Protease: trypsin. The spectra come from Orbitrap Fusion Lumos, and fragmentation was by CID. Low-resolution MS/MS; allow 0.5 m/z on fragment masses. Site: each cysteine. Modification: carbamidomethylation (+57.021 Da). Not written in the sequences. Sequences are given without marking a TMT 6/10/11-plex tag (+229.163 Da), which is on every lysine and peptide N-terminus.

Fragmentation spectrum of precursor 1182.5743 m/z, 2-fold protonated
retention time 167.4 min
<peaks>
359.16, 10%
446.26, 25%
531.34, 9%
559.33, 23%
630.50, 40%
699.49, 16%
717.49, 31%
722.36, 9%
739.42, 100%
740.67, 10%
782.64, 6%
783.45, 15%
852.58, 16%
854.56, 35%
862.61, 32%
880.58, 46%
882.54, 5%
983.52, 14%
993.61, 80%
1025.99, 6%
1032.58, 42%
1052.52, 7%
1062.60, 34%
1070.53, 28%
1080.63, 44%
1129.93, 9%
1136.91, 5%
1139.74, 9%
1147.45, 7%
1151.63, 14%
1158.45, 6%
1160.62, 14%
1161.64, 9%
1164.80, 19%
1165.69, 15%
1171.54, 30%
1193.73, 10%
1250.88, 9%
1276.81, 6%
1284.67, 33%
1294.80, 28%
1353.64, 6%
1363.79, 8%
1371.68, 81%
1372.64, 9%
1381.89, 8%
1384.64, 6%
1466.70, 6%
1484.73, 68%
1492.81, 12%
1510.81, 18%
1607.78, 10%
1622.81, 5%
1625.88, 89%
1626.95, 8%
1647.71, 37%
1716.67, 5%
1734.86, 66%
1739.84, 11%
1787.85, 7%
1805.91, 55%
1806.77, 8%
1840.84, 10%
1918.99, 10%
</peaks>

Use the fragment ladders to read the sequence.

The precursor ion at m/z 1182.5743 carries charge 2+, so its neutral mass is 2363.134 Da.

Take water plus a proton (19.018) as the start and read the y series from the C-terminus:
y? 739.42: +720.40 = a gap (residues unknown)
y? 854.56: +115.14 = D
y? 983.52: +128.96 = E
y? 1070.53: +87.01 = S
y? 1171.54: +101.01 = T
y? 1284.67: +113.13 = L/I
y? 1371.68: +87.01 = S
y? 1484.73: +113.05 = L/I
y? 1647.71: +162.98 = Y
y? 1734.86: +87.15 = S
y? 1805.91: +71.05 = A
y? 1918.99: +113.08 = L/I
From the last y ion to the intact peptide (MH+): 445.15 = tentatively D + T, or E + S, after taking off the terminal +229.16, order unknown

b ladder as read from the N-terminus, with a proton (1.007) as the base:
b1 359.16: +358.15 = E with the terminal +229.16
b2 446.26: +87.10 = S
b3 559.33: +113.07 = L/I
b4 630.50: +71.17 = A
b5 717.49: +86.99 = S
b6 880.58: +163.09 = Y
b7 993.61: +113.03 = L/I
b8 1080.63: +87.02 = S
b9 1193.73: +113.10 = L/I
b10 1294.80: +101.07 = T
b11 1381.89: +87.09 = S
b12 1510.81: +128.92 = E
b13 1625.88: +115.07 = D
b14 1739.84: +113.96 = N
b15 1840.84: +101.00 = T
What remains between the final b ion and the whole peptide (MH+, less water)? 505.29 = a gap (residues unknown)

Partial sequence: ESLASYLSLTSEDNT(505.29 Da). I and L are not distinguished.

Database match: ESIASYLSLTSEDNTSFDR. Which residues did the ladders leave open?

Gap 505.29 -> SFDR (505.228)
The peptide's calculated mass is 2363.133 Da.

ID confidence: near certain
Ions assigned: 359.16 b(1); 446.26 b(2); 531.34 a(3); 559.33 b(3); 630.50 b(4); 699.49 b(5)-H2O; 717.49 b(5); 722.36 y(6)-NH3; 739.42 y(6); 852.58 a(6); 854.56 y(7); 862.61 b(6)-H2O; 880.58 b(6); 983.52 y(8); 993.61 b(7); 1052.52 y(9)-H2O; 1062.60 b(8)-H2O; 1070.53 y(9); 1080.63 b(8); 1171.54 y(10); 1193.73 b(9); 1276.81 b(10)-H2O; 1284.67 y(11); 1294.80 b(10); 1353.64 y(12)-H2O; 1363.79 b(11)-H2O; 1371.68 y(12); 1372.64 y(12) iso1; 1381.89 b(11); 1466.70 y(13)-H2O; 1484.73 y(13); 1492.81 b(12)-H2O; 1510.81 b(12); 1607.78 b(13)-H2O; 1625.88 b(13); 1626.95 b(13) iso1; 1647.71 y(14); 1734.86 y(15); 1739.84 b(14); 1787.85 y(16)-H2O; 1805.91 y(16); 1806.77 y(16) iso1; 1840.84 b(15); 1918.99 y(17)